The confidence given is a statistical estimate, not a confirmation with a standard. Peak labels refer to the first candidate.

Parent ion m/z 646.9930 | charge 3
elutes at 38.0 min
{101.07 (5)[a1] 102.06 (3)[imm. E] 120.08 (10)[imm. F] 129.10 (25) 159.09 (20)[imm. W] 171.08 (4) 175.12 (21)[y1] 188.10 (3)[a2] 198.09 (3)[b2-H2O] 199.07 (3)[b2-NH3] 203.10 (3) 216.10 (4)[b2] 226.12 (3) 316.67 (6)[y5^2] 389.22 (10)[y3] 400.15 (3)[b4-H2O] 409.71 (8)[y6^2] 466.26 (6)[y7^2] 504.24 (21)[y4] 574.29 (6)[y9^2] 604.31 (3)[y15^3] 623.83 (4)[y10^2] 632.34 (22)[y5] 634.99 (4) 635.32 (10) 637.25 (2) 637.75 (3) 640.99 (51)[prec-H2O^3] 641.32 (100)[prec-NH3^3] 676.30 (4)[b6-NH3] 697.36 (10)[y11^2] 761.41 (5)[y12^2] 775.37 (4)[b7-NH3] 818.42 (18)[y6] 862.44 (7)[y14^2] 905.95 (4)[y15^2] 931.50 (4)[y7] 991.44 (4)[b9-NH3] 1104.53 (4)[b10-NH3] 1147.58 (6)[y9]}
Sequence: QSSDKFVSELWKDVDR
Estimated probability: 99%
Competing matches: none in contention
Modified residues: none | Chemical formula: C85H131N23O29 | Calculated mass: 1937.9483 Da | Error: +4.6 ppm | Intensity explained: 87% | Protein match: Myosin-9 (MYH9, P35579) | Taxon: Homo sapiens

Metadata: Sample species: Homo sapiens. Conditions of this sample: strain: HUVEC; material: endothelial cell lysate immunoprecipitate; treatment: VEGF; time: 10 min; extract: control IP (mouse IgG); method: nanoLC-MS/MS Q Exactive, label-free DDA. Fragmentation by HCD.